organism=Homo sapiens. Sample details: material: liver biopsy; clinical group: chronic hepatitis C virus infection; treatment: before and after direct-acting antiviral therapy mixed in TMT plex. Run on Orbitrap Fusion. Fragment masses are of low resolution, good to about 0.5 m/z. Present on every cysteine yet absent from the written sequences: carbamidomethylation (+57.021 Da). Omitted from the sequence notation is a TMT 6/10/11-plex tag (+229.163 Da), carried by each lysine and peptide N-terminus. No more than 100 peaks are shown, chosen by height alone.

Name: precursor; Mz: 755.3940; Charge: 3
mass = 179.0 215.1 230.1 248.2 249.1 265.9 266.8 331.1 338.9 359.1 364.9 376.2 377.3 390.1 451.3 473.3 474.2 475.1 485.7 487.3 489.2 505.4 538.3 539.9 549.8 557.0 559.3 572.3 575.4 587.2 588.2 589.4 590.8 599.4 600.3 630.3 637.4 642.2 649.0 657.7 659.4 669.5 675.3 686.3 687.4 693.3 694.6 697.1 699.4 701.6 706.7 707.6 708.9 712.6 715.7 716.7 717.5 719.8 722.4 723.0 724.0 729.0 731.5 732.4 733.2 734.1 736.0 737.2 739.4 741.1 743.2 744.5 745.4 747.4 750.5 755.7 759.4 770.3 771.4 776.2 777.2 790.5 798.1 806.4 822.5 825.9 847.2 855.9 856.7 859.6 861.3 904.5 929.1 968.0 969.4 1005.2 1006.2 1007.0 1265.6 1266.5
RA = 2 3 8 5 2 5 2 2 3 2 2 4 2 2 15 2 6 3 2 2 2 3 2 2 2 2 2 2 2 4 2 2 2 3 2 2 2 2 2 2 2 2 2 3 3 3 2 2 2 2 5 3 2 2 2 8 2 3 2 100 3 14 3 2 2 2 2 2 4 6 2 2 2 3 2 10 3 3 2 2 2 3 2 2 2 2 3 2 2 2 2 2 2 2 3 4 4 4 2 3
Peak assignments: 376.2 = y1, 451.3 = y6 2+, 474.2 = b2, 587.2 = b3, 686.3 = b4, 969.4 = b7, 572.3 = y3-NH3, 549.8 = y9-H3PO4 2+, 1265.6 = b11-H3PO4, 331.1 = a1, 723.0 = prec-H3PO4 3+
Potential peptides:
* EDLVGPEVGAS[Phospho]PQSGRK | almost certain
Mods: phosphorylation on S11 | Molecular formula: C88[13C]8H161N24[15N]2O34P | Calculated mass: 2263.1615 Da | Matched intensity: 38% | Bond coverage: 6 of 16 | Precursor neutral mass: 2263.160 Da | Residues whose order the peaks leave open: E1-D2, G5-E7, V8-S11, P12-R16